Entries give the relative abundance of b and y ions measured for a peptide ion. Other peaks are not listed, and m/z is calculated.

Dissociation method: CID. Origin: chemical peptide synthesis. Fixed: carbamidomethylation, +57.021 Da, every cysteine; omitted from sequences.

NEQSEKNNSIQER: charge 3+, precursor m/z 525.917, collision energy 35
175.119 1 y1
244.093 14 b2
273.156 3 y4++
304.162 4 y2
316.672 1 y5++
358.664 1 b6++
372.151 10 b3
373.693 2 y6++
415.686 3 b7++
430.715 1 y7++
432.220 42 y3
459.183 3 b4
472.707 15 b8++
494.762 8 y8++
516.223 30 b9++
545.304 33 y4
559.283 12 y9++
572.765 8 b10++
588.226 4 b5
602.799 51 y10++
632.336 13 y5
636.794 2 b11++
666.829 100 y11++
701.316 3 b12++
716.321 2 b6
731.350 3 y12++
746.379 3 y6
830.364 2 b7
860.422 1 y7
944.407 1 b8
1031.439 2 b9
1144.523 1 b10

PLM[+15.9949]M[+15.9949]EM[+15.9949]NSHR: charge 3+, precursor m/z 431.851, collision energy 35
156.593 4 y2++
175.119 41 y1
200.109 8 y3++
211.144 18 b2
257.130 12 y4++
312.178 37 y2
330.648 26 y5++
358.180 15 b3
399.210 100 y3
468.687 16 y7++
505.215 38 b4
513.253 63 y4
542.204 92 y8++
598.746 47 y9++
634.258 32 b5
660.288 8 y5
781.293 6 b6
789.331 2 y6
895.336 2 b7
936.366 1 y7

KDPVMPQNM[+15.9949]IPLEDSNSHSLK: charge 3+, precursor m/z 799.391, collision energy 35
244.129 2 b2
260.197 1 y2
286.149 1 b5++
286.164 1 y5++
341.182 1 b3
343.185 1 y6++
347.229 2 y3
398.705 1 b7++
440.250 3 b4
444.215 7 y8++
455.726 2 b8++
484.288 2 y4
508.736 3 y9++
529.244 10 b9++
565.278 1 y10++
571.291 19 b5
571.320 19 y5
585.786 7 b10++
613.804 22 y11++
634.312 3 b11++
668.344 5 b6
670.346 7 y12++
685.363 4 y6
690.854 2 b12++
743.864 3 y13++
755.376 10 b13++
772.395 14 y7
812.889 2 b14++
856.405 2 b15++
887.422 7 y8
910.445 4 b8
913.427 51 b16++
913.441 51 y16++
978.961 100 y17++
1016.464 8 y9
1025.472 4 b18++
1028.495 2 y18++
1057.480 5 b9
1068.988 5 b19++
1077.022 28 y19++
1129.548 3 y10
1170.565 13 b10
1226.601 42 y11
1267.617 1 b11
1339.685 2 y12
1380.701 1 b12
1486.721 1 y13
1509.744 1 b13
1600.764 1 y14
1624.771 1 b14
1728.822 1 y15
1825.875 1 y16

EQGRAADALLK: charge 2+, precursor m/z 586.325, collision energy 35
258.108 1 b2
260.197 20 y2
271.638 1 b5++
280.176 1 y5++
315.130 1 b3
373.281 5 y3
400.188 3 b8++
429.264 2 y8++
444.318 96 y4
456.730 8 b9++
457.775 3 y9++
471.231 4 b4
513.272 5 b10++
521.804 51 y10++
542.268 3 b5
559.345 7 y5
613.305 4 b6
630.382 5 y6
701.419 6 y7
728.332 100 b7
799.369 16 b8
857.520 1 y8
912.453 61 b9
914.542 4 y9
1025.537 57 b10
1042.600 2 y10

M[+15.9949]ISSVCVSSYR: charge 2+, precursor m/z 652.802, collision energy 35
261.127 19 b2
306.161 1 y5++
338.182 7 y2
348.159 11 b3
386.176 1 y6++
425.214 18 y3
435.191 3 b4
479.227 1 y8++
512.246 39 y4
522.743 3 y9++
534.259 10 b5
579.285 2 y10++
611.315 13 y5
694.290 3 b6
771.345 63 y6
793.358 10 b7
870.414 18 y7
880.390 7 b8
957.446 34 y8
967.422 2 b9
1044.478 100 y9
1130.486 2 b10
1157.562 3 y10

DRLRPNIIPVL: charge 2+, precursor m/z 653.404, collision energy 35
231.170 1 y2
272.135 1 b2
319.690 1 b5++
328.223 7 y3
376.712 4 b6++
385.219 1 b3
433.254 6 b7++
441.307 1 y4
461.298 1 y8++
489.796 17 b8++
517.840 1 y9++
538.322 8 b9++
541.320 4 b4
554.391 1 y5
587.856 26 b10++
595.890 100 y10++
638.373 1 b5
668.434 1 y6
752.416 1 b6
765.487 2 y7
865.500 2 b7
921.588 1 y8
978.584 4 b8
1034.672 4 y9
1075.637 1 b9
1174.705 1 b10
1190.773 1 y10

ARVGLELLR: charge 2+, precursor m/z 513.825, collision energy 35
175.119 41 y1
228.146 20 b2
249.163 1 b5++
288.203 8 y2
313.685 2 b6++
322.211 2 y5++
327.214 3 b3
370.227 6 b7++
384.235 7 b4
400.255 4 y7++
401.287 74 y3
426.769 2 b8++
478.306 9 y8++
497.319 14 b5
530.330 15 y4
626.362 86 b6
643.414 13 y5
700.435 62 y6
739.446 60 b7
799.504 100 y7
852.530 84 b8

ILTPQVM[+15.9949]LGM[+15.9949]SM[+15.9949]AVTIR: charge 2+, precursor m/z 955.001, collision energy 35
288.203 1 y2
328.223 1 b3
389.251 10 y3
425.276 1 b4
488.319 2 y4
499.244 1 y9++
553.334 1 b5
559.356 4 y5
629.304 1 y11++
652.403 5 b6
706.392 1 y6
791.393 100 y14++
793.424 6 y7
799.438 4 b7
841.917 43 y15++
898.459 3 y16++
912.522 8 b8
940.459 4 y8
969.544 2 b9
997.481 9 y9
1110.565 6 y10
1116.579 1 b10
1203.611 1 b11
1257.600 18 y11
1350.647 2 b12
1356.668 4 y12
1421.684 1 b13
1484.727 1 y13
1520.752 7 b14
1581.780 3 y14
1621.800 1 b15
1682.827 1 y15
1734.884 3 b16

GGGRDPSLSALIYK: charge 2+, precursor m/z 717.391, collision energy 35
310.176 42 y2
314.146 3 b7++
328.173 9 b4
404.252 3 y7++
414.204 5 b9++
423.260 16 y3
443.200 48 b5
449.723 23 b10++
496.295 5 y9++
506.265 36 b11++
536.344 7 y4
540.253 9 b6
562.807 8 b12++
607.381 10 y5
627.284 8 b7
644.338 24 b13++
660.370 14 y12++
688.880 23 y13++
694.413 38 y6
740.369 18 b8
807.497 10 y7
827.401 16 b9
894.529 7 y8
898.438 24 b10
991.582 59 y9
1011.522 48 b11
1106.609 8 y10
1124.606 100 b12
1287.669 31 b13
1319.732 1 y12
1376.753 1 y13

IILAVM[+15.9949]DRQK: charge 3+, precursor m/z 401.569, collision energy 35
147.113 1 y1
216.140 1 y3++
227.175 12 b2
275.171 1 y2
340.259 1 b3
347.171 1 y5++
396.705 1 y6++
411.297 1 b4
431.272 1 y3
432.224 5 y7++
488.766 100 y8++
510.365 1 b5
545.308 6 y9++
546.299 5 y4
657.400 1 b6
693.335 1 y5
772.427 1 b7
928.528 1 b8

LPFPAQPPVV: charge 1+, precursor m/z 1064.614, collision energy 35
314.207 3 y3
358.213 2 b3
411.260 88 y4
455.265 2 b4
526.302 4 b5
539.319 4 y5
610.356 1 y6
654.361 100 b6
707.409 44 y7
751.414 8 b7
848.466 2 b8
854.477 18 y8
947.535 33 b9
951.530 4 y9

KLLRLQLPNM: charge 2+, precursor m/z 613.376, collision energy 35
242.186 1 b2
264.101 5 y2
355.270 1 b3
361.154 52 y3
433.303 3 b7++
436.245 1 y7++
474.238 18 y4
481.829 11 b8++
492.787 1 y8++
511.371 4 b4
538.851 36 b9++
549.329 3 y9++
602.297 1 y5
624.456 4 b5
715.381 2 y6
752.514 25 b6
865.598 100 b7
871.482 4 y7
962.651 1 b8
984.566 11 y8
1076.694 1 b9
1097.650 12 y9

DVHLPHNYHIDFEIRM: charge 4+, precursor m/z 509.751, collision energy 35
150.058 1 y1
210.125 1 y3++
215.103 3 b2
233.126 1 b4++
271.805 1 b7+++
274.647 1 y4++
281.653 1 b5++
306.159 2 y2
326.159 1 b8+++
348.181 5 y5++
350.182 5 b6++
352.162 6 b3
354.180 1 y8+++
371.846 4 b9+++
405.694 1 y6++
407.204 3 b7++
408.534 1 y9+++
409.540 9 b10+++
419.243 22 y3
447.883 70 b11+++
462.236 7 y7++
465.246 6 b4
488.735 4 b8++
492.235 11 y11+++
496.905 4 b12+++
530.766 7 y8++
539.920 12 b13+++
548.286 16 y4
557.265 39 b9++
562.280 16 y13+++
562.298 16 b5
577.614 1 b14+++
607.967 100 y14+++
612.298 3 y9++
613.807 3 b10++
629.648 3 b15+++
669.319 15 y10++
671.320 14 b11++
695.354 31 y5
699.357 1 b6
737.848 3 y11++
744.855 3 b12++
786.375 30 y12++
809.376 2 b13++
810.381 22 y6
813.400 1 b7
842.917 1 y13++
911.446 1 y14++
923.466 3 y7
976.464 3 b8
1060.524 1 y8
1113.522 1 b9
1223.588 1 y9
1226.607 1 b10
1337.631 1 y10
1341.633 1 b11

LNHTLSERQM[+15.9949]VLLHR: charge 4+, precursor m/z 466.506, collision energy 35
156.593 4 y2++
175.119 9 y1
180.120 1 y4+++
183.100 4 b3++
213.135 5 y3++
213.143 5 y5+++
228.134 9 b2
233.624 1 b4++
269.677 5 y4++
290.166 3 b5++
312.178 25 y2
317.838 1 b8+++
333.682 4 b6++
356.875 3 y8+++
360.525 4 b9+++
365.193 7 b3
398.203 6 b7++
399.889 5 y9+++
425.262 100 y3
428.900 10 y10+++
442.559 6 b11+++
476.254 3 b8++
480.254 2 b12+++
500.277 10 y12+++
517.949 3 b13+++
534.808 8 y8++
538.346 36 y4
540.283 62 b9++
545.963 73 y13+++
563.635 7 b14+++
579.325 12 b5
583.977 29 y14+++
599.330 14 y9++
613.801 51 b10++
637.414 4 y5
642.846 35 y10++
663.335 70 b11++
666.357 1 b6
699.388 7 y11++
719.877 14 b12++
749.912 6 y12++
776.419 3 b13++
784.450 2 y6
795.400 1 b7
818.441 1 y13++
844.949 1 b14++
912.508 1 y7
1068.609 1 y8
1079.559 1 b9